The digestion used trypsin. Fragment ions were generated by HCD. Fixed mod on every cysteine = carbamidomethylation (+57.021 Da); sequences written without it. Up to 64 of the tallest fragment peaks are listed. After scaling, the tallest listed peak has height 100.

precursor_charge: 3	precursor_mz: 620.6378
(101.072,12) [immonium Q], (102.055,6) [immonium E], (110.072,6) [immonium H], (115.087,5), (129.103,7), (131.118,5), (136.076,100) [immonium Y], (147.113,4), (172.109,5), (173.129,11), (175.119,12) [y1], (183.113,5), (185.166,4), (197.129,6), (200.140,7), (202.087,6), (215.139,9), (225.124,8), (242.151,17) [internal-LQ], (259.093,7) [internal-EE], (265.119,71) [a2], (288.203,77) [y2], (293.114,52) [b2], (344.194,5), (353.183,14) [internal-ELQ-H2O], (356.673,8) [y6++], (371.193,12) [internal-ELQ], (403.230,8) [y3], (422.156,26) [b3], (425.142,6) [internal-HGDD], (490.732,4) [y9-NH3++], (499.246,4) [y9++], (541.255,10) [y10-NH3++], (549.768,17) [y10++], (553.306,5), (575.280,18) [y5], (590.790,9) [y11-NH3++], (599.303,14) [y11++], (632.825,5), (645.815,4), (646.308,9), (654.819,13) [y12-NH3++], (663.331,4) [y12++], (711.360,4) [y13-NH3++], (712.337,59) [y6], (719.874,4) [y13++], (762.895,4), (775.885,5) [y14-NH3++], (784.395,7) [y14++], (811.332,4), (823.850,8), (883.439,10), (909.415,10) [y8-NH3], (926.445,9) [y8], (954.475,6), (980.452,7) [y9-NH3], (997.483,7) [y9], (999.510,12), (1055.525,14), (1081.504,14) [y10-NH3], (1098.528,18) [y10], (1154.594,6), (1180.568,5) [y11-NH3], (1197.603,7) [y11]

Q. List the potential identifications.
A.
* YEELQVTAGR(cit)HGDDLR	0.99